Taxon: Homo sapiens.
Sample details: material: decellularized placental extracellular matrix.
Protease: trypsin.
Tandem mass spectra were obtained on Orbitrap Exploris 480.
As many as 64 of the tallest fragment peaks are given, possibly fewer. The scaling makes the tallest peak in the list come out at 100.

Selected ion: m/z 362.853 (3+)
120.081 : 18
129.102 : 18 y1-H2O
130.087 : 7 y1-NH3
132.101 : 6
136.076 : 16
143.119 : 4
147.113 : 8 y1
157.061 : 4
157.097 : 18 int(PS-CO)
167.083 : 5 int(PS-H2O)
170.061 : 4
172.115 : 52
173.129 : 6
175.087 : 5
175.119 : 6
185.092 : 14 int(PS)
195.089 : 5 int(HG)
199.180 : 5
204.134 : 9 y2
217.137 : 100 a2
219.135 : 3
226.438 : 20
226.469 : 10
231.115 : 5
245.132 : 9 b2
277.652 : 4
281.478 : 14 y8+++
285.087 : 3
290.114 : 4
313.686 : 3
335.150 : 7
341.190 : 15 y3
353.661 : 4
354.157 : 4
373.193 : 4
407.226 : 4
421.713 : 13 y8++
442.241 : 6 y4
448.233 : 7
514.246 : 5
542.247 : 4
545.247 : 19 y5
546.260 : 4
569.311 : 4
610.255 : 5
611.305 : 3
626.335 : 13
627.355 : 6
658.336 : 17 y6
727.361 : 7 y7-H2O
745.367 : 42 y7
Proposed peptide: MIPSLCTHGK
Chance of being right: 99%
Alternative assignments: none in contention
Calculated monoisotopic mass: 1085.5362 Da
From protein: Fibrillin-1 (FBN1, P35555)
Protein positions: 1034-1043
Species: Homo sapiens
Residues whose order the peaks leave open: M1-I2